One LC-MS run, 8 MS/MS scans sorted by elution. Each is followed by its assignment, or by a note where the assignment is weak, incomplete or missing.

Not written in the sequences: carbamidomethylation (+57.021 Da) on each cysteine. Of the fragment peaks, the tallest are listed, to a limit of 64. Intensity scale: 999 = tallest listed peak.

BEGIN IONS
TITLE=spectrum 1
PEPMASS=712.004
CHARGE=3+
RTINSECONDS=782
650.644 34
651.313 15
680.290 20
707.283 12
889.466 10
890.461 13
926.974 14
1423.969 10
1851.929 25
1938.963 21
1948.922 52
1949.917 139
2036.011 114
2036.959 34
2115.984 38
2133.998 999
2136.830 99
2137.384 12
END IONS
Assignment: unknown
Neutral mass: 2132.990 Da

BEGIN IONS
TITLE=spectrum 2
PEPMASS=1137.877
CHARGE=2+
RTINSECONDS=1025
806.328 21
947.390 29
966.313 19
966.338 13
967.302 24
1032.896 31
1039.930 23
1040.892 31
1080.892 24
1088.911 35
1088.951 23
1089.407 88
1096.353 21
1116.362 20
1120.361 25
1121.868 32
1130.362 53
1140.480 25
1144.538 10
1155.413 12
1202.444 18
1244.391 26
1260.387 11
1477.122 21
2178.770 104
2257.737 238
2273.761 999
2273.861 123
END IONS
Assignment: not identified
Neutral mass: 2273.739 Da

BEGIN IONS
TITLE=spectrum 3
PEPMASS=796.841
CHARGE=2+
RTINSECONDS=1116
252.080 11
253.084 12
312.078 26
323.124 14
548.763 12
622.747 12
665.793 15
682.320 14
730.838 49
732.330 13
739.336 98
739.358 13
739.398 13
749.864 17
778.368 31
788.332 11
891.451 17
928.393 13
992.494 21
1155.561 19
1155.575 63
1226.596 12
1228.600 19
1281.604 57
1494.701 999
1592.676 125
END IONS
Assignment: EFNKYGVS[+79.9663]DYYK 25%; EFNKYGVSDY[+79.9663]YK 15%; EFNKYGVSDYY[+79.9663]K 10%; none of these 50%
Positional isomers that this scan does not fully resolve.
Neutral mass: 1591.667 Da
Peak assignments, assuming the first:
  732.330 y11++
  682.320 b5
  739.336 b6
  788.332 p-NH3++
  1592.676 p

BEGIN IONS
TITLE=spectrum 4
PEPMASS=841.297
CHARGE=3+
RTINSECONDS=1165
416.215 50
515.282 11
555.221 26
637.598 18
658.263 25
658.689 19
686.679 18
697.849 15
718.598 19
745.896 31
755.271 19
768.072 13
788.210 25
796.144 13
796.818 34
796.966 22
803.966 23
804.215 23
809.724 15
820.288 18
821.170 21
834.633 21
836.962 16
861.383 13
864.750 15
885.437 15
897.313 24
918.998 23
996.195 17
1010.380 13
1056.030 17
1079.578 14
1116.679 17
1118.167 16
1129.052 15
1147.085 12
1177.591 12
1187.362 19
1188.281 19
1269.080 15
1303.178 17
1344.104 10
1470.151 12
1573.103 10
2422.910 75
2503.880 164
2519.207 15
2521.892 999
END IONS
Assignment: none found
Neutral mass: 2520.869 Da

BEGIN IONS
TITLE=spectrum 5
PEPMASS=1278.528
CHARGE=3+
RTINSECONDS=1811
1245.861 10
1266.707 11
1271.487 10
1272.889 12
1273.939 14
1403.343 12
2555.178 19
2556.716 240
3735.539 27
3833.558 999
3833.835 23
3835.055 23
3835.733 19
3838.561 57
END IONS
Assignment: VPVRPPQQY[+79.9663]SDDEDDYEDDEEDDVQNTNSALR 20%; VPVRPPQQYSDDEDDY[+79.9663]EDDEEDDVQNTNSALR 20%; VPVRPPQQYSDDEDDYEDDEEDDVQNTNS[+79.9663]ALR 10%; VPVRPPQQYS[+79.9663]DDEDDYEDDEEDDVQNTNSALR 5%; none of these 45%
Positional isomers that this scan does not fully resolve.
Neutral mass: 3832.562 Da
Peak assignments, assuming the first:
  1245.861 p-H3PO4+++
  3833.558 p

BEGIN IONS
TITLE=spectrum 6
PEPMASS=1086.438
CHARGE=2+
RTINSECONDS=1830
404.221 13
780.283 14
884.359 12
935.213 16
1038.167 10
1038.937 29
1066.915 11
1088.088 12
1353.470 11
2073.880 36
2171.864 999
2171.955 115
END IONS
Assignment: unassigned
Neutral mass: 2170.861 Da

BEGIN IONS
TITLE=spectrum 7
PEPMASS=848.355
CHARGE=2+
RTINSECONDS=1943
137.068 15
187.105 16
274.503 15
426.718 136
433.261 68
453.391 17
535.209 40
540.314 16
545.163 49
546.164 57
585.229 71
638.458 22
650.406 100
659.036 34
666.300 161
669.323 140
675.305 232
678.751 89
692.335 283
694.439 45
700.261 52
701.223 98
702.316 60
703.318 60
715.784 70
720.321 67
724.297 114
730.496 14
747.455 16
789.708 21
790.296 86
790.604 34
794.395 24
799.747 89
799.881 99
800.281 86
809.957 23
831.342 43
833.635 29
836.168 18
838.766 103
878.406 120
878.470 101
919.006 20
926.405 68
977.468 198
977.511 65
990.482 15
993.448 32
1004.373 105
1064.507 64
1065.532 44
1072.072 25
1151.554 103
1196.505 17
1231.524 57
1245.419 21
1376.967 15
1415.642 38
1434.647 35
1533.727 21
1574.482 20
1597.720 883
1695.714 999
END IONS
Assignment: unknown
Neutral mass: 1694.695 Da

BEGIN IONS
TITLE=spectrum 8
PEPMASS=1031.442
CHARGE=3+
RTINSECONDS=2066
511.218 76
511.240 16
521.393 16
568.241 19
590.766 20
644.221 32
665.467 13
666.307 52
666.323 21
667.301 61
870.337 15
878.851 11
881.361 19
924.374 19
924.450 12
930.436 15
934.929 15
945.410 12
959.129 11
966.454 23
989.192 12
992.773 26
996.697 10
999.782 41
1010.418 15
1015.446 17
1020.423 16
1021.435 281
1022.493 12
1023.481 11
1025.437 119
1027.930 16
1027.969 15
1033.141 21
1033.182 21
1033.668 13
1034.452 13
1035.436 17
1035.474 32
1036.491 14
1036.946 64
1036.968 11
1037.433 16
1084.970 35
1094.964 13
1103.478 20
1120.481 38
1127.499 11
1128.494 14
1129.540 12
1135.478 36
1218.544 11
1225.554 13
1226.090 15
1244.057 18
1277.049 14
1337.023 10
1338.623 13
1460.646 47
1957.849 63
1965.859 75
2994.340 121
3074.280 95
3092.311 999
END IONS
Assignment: no peptide assigned
Neutral mass: 3091.304 Da

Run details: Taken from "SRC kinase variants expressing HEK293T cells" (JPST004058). Species sampled: Homo sapiens. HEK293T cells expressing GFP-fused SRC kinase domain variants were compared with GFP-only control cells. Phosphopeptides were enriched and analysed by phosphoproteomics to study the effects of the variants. Sample details: strain: HEK293T; material: cell lysate; extract: TiO2 phosphopeptide enrichment. Digest: trypsin.